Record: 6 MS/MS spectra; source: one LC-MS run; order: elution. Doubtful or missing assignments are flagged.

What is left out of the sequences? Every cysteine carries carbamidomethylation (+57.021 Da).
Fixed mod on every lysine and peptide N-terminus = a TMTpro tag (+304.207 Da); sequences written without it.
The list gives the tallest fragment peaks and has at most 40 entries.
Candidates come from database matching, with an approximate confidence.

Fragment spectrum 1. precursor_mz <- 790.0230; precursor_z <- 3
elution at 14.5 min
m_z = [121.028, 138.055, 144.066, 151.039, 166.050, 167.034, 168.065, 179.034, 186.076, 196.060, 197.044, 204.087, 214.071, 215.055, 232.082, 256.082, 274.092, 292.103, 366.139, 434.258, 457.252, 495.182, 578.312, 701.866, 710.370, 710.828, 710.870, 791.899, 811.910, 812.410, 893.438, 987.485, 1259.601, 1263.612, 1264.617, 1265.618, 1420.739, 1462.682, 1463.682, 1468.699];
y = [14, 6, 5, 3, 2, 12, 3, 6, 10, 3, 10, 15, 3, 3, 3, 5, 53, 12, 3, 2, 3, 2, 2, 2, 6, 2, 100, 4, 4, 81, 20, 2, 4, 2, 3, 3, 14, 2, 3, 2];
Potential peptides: not identified
Precursor neutral mass: 2367.047 Da

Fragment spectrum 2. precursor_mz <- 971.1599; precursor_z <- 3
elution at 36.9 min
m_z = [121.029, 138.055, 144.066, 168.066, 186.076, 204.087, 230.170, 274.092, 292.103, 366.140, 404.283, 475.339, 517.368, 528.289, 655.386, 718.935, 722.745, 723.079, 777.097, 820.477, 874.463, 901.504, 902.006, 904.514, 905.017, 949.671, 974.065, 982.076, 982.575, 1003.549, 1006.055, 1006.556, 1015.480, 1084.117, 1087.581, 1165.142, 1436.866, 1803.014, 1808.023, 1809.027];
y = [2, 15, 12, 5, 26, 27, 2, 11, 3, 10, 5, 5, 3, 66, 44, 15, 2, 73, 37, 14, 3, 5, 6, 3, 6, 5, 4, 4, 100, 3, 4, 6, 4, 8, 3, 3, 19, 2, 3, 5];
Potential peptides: unknown
Precursor neutral mass: 2910.458 Da

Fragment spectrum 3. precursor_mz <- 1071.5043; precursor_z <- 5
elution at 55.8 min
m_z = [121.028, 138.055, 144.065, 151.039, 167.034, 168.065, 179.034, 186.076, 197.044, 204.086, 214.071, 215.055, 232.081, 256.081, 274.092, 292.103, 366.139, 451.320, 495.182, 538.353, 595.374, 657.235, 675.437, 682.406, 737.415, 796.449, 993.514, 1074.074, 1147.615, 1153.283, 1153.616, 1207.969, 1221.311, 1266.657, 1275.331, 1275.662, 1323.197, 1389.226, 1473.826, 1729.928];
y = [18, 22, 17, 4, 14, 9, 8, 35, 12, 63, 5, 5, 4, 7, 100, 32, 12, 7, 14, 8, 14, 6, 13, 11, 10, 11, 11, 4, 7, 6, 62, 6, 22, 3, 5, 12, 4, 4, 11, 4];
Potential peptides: none found
Precursor neutral mass: 5352.485 Da

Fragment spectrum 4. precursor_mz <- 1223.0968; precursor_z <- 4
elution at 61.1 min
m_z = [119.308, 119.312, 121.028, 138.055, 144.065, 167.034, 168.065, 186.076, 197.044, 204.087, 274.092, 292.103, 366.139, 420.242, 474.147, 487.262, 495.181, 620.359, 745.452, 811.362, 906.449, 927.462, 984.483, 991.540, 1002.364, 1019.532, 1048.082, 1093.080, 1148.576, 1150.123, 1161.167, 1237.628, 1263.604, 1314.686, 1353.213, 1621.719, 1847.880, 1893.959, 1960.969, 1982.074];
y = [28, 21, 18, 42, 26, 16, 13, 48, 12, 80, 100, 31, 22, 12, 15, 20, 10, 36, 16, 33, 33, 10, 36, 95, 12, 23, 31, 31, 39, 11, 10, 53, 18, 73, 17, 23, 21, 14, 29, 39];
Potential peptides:
- DTVGGGDLEDENDLLLPSQKPGVGPGTGQPTNR with O-linked sugar of composition HexNAc1Hex1NeuAc2 (+947.323 Da) (unlocalised) | 0.90
Precursor neutral mass: 4888.358 Da
Fragment ions: 487.262 (y4) | 927.462 (y9) | 984.483 (y10 +G) | 1237.628 (y13 +PGV) | 1982.074 (y17) | 991.540 (y17^2+) | 1048.082 (y18^2+ +L) | 1161.167 (y20^2+ +LL) | 420.242 (b1 +D) | 620.359 (b3 +TV) | 906.449 (b7) | 1019.532 (b8 +L) | 1148.576 (b9 +E) | 1263.604 (b10 +D) | 1621.719 (b13 +END) | 1847.880 (b15 +LL) | 1960.969 (b16 +L) | 1353.213 (b20^2+) | 138.055 (oxonium HexNAc fragment) | 144.065 (oxonium HexNAc fragment) | 168.065 (oxonium HexNAc-2H2O) | 186.076 (oxonium HexNAc-H2O) | 204.087 (oxonium HexNAc) | 274.092 (oxonium NeuAc-H2O) | 292.103 (oxonium NeuAc) | 366.139 (oxonium HexHexNAc) | 1314.686 (Y0^3+) | 474.147 (internal-DEND) | 745.452 (internal-PSQK)

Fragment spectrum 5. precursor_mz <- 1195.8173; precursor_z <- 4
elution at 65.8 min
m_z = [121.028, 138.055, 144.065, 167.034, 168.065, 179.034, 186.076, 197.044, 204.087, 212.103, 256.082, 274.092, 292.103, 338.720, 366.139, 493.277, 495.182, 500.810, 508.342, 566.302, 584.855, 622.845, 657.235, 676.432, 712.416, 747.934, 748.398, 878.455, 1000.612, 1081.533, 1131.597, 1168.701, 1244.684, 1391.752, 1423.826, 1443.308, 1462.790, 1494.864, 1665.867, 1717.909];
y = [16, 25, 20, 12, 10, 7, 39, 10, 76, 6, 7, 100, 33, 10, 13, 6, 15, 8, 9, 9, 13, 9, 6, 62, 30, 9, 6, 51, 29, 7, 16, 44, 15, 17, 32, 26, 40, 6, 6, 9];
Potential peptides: not identified
Precursor neutral mass: 4779.240 Da

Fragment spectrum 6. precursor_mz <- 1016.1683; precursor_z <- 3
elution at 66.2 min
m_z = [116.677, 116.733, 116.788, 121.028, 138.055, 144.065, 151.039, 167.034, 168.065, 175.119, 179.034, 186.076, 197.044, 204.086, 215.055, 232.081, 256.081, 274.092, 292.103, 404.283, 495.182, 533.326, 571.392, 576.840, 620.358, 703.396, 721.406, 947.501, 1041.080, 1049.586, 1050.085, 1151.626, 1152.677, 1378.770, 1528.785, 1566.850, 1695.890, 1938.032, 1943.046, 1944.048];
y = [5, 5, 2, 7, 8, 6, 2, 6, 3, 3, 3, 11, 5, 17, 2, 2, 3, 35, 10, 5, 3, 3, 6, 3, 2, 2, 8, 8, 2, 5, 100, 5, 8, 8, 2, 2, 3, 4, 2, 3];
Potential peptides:
- VESTPEPGAQLDLALVR plus O-linked sugar of composition HexNAc1Hex1NeuAc2 (+947.323 Da), site not determined | 0.90
Precursor neutral mass: 3045.483 Da
Fragment ions: 175.119 (y1 +R) | 571.392 (y5) | 1152.677 (y11) | 576.840 (y11^2+) | 1378.770 (y13 +PE) | 1566.850 (y15 +ST) | 1695.890 (y16 +E) | 404.283 (b1 +V) | 533.326 (b2 +E) | 620.358 (b3 +S) | 721.406 (b4 +T) | 947.501 (b6 +PE) | 1528.785 (b12) | 703.396 (b4-H2O) | 138.055 (oxonium HexNAc fragment) | 144.065 (oxonium HexNAc fragment) | 168.065 (oxonium HexNAc-2H2O) | 186.076 (oxonium HexNAc-H2O) | 204.086 (oxonium HexNAc) | 274.092 (oxonium NeuAc-H2O) | 292.103 (oxonium NeuAc) | 1050.085 (Y0^2+) | 1151.626 (Y1^2+)

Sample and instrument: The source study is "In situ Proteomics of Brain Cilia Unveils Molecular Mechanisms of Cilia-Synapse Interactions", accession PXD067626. The specimen is from Mus musculus. Sample conditions: extract: streptavidin-enriched biotinylated proteins. Protease: trypsin. Method used for fragmentation: HCD.